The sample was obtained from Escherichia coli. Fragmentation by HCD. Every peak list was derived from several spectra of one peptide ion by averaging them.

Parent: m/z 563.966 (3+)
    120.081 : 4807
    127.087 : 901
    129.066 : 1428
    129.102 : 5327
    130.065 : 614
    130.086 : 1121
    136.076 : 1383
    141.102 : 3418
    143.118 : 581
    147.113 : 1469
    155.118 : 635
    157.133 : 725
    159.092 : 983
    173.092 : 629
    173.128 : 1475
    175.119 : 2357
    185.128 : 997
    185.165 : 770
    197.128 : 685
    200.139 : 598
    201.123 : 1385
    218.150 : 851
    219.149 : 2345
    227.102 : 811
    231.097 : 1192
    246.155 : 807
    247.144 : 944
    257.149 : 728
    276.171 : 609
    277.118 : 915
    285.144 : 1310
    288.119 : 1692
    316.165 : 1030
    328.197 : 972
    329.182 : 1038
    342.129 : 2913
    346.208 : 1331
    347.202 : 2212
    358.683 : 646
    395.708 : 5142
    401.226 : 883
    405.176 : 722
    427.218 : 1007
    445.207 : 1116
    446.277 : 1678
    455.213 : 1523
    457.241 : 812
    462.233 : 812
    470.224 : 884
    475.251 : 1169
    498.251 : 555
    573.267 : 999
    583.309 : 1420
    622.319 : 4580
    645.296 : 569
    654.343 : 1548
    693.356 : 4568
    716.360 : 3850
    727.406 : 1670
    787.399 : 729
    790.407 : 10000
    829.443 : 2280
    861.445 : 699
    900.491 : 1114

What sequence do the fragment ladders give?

The precursor has m/z 563.966 and charge 3+, which gives a neutral mass of 1688.876 Da.

Start at 19.018 (water plus a proton) and follow the y series from the C-terminus:
y1 147.113: +128.095 = K
y2 218.150: +71.037 = A
y3 346.208: +128.058 = Q
y4 475.251: +129.043 = E
y5 622.319: +147.068 = F
y6 693.356: +71.037 = A
y7 790.407: +97.051 = P
y8 861.445: +71.038 = A
Last y ion to whole peptide (MH+): 828.44 = residues not identified by this step

b ions read from the N-terminal end; the starting point is a proton (1.007):
b2 247.144: +246.137 = tentatively F + V, order unknown
b(n) 716.360: +469.216 = residues not identified by this step
b(n) 829.443: +113.083 = L/I

Combined: [246.137 Da][469.216 Da]LAPAFEQAK. These steps give only the mass of each gap. Each L may be isoleucine.

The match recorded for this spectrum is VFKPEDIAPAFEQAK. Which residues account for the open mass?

VF weighs 246.137, for the gap of 246.137.
KPED weighs 469.217, for the gap of 469.216.
Whole peptide: calculated 1688.877 Da, measured 1688.876.

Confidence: 99%
Labelled peaks: 147.113 -> y1 | 218.150 -> y2 | 346.208 -> y3 | 475.251 -> y4 | 622.319 -> y5 | 693.356 -> y6 | 790.407 -> y7 | 395.708 -> y7(2+) | 861.445 -> y8 | 247.144 -> b2 | 716.360 -> b6 | 358.683 -> b6(2+) | 829.443 -> b7 | 129.102 -> y1-H2O | 130.086 -> y1-NH3 | 200.139 -> y2-H2O | 201.123 -> y2-NH3 | 328.197 -> y3-H2O | 329.182 -> y3-NH3 | 457.241 -> y4-H2O | 787.399 -> y14-NH3(2+) | 219.149 -> a2 | 157.133 -> int(IA-CO) | 185.128 -> int(IA) | 227.102 -> int(PE) | 276.171 -> int(FK) | 277.118 -> int(FE) | 316.165 -> int(PAF) | 342.129 -> int(PED) | 405.176 -> int(FEQ) | 445.207 -> int(PAFE) | 455.213 -> int(PEDI) | 470.224 -> int(KPED) | 573.267 -> int(PAFEQ) | 120.081 -> immonium F